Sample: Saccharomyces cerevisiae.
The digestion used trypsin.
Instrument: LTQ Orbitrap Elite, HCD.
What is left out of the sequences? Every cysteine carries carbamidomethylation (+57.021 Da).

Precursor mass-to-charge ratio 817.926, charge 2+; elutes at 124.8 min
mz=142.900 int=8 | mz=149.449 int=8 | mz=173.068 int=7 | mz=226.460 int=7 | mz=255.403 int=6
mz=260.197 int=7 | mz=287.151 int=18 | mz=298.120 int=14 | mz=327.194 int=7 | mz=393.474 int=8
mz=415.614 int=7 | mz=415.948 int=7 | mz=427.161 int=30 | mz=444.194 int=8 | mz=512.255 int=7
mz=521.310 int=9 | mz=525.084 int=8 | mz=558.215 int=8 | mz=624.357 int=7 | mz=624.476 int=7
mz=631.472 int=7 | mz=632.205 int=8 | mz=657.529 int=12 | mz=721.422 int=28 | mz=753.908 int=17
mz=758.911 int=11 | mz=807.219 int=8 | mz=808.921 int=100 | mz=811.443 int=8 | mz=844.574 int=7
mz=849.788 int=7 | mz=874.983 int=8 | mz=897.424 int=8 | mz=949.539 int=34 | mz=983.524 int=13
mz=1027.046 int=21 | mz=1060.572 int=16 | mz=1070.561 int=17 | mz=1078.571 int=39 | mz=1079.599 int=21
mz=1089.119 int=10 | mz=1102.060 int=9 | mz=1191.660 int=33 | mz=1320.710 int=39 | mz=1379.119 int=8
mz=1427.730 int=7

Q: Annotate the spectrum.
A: 260.20 = y(2), 521.31 = y(4), 721.42 = y(6), 949.54 = y(7), 1078.57 = y(8), 1191.66 = y(9), 1320.71 = y(10), 753.91 = y(11)²⁺, 444.19 = b(3), 1060.57 = y(8)-H2O, 298.12 = b(2)-NH3, 427.16 = b(3)-NH3, 287.15 = a(2), 808.92 = p-H2O²⁺

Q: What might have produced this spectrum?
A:
* QWELEK(succ)TVNFIK, 99%